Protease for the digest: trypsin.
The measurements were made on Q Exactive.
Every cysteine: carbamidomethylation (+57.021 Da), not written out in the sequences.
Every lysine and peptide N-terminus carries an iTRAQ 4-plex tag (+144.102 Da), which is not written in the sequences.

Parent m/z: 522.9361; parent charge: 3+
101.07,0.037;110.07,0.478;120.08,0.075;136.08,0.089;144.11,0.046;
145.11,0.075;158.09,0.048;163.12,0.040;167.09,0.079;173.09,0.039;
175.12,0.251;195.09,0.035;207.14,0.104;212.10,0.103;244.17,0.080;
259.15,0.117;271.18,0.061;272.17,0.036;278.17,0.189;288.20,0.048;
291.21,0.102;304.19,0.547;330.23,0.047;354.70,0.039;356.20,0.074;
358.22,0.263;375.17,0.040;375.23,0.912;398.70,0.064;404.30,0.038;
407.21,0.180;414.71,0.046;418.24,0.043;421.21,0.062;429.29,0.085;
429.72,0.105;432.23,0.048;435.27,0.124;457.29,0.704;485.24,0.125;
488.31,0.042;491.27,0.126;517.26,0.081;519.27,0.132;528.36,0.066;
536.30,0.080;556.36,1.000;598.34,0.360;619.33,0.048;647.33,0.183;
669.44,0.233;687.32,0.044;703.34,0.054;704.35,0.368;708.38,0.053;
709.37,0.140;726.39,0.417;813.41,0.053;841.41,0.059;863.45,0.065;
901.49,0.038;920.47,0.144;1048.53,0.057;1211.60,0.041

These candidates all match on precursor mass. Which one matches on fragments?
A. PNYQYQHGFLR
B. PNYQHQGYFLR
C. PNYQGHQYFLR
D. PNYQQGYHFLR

Choose C, PNYQGHQYFLR. b and y ions that find a matching peak: 9 for A, 11 for B, 17 for C and 9 for D.

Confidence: almost certain, 99%
What each peak is:
101.07 immonium Q
110.07 immonium H
120.08 immonium F
136.08 immonium Y
145.11 whole tag
158.09 y1-17
175.12 y1
271.18 y2-17
288.20 y2
356.20 b2
418.24 y3-17
421.21 b6^2+
432.23 y6^2+
435.27 y3
485.24 b7^2+
491.27 a3
517.26 precursor-17^3+
519.27 b3
598.34 y4
619.33 a4
647.33 b4
687.32 b5-17
704.35 b5
709.37 y5-17
726.39 y5
813.41 a6
841.41 b6
863.45 y6
920.47 y7
1048.53 y8
1211.60 y9